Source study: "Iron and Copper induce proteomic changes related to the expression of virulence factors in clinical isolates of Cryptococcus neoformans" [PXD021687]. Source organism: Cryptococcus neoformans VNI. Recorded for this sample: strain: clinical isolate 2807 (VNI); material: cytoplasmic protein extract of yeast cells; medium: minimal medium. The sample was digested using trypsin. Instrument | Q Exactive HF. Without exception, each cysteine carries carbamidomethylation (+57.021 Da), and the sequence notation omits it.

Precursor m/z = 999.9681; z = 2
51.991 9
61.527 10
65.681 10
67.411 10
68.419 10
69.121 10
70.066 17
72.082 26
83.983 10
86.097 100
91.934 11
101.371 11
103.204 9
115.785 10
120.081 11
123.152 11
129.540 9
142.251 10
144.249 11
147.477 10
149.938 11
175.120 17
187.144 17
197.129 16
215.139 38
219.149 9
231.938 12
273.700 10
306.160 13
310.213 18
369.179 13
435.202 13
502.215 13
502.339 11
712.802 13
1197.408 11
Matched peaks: y1 +R 175.120 | y2 +M 306.160 | y3 +E 435.202 | b2 +IT 215.139 | b2-H2O 197.129 | b3-H2O 310.213 | a2 187.144 | V immonium 72.082 | L/I immonium 86.097 | F immonium 120.081
Sequence: ITIDGDTAVSFTEDVEMR
ID confidence: about even, 60%
Measured neutral mass: 1997.922 Da